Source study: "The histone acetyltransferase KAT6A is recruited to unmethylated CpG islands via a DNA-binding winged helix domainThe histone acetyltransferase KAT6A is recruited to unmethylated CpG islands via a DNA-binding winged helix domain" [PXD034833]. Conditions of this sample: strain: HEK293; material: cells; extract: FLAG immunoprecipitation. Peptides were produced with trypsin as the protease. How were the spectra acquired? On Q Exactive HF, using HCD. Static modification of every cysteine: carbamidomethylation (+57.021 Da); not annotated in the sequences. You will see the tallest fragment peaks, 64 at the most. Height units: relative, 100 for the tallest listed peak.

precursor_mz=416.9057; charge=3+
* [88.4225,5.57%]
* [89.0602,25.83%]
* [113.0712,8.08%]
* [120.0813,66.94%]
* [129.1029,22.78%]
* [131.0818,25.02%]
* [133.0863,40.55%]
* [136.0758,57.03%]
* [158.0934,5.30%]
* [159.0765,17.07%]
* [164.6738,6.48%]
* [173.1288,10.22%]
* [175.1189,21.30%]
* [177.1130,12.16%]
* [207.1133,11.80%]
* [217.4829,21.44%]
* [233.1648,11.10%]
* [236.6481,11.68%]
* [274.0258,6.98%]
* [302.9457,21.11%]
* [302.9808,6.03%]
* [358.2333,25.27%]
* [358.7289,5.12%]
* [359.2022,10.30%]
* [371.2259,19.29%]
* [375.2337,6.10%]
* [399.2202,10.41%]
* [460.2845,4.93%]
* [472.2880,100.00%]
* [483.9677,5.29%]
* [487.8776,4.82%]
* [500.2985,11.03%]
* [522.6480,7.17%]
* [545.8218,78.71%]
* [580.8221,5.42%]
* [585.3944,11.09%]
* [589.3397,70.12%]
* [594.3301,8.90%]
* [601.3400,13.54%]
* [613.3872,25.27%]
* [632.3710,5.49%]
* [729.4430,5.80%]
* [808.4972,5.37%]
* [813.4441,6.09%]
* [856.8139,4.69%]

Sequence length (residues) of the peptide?
The peptide has 11 residues.

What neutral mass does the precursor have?
By the relation M = (m/z − 1.00728) × 3, M is 1247.695 Da.

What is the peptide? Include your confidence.
ASFLDRVALTR 0.99

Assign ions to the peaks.
175.1189 [y1+ +R], 460.2845 [y4+ +ALT], 358.2333 [y6++ +RV], 472.2880 [y8++ +LD], 545.8218 [y9++ +F], 589.3397 [y10++ +S], 159.0765 [b2+ +AS], 158.0934 [y1-NH3+], 580.8221 [y10-NH3++], 131.0818 [a2+], 120.0813 [immonium F]

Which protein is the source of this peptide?
Zinc finger protein 629 (ZNF629, Q9UEG4), residues 775 to 785.

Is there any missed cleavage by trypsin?
Yes: after R6 (1 in all).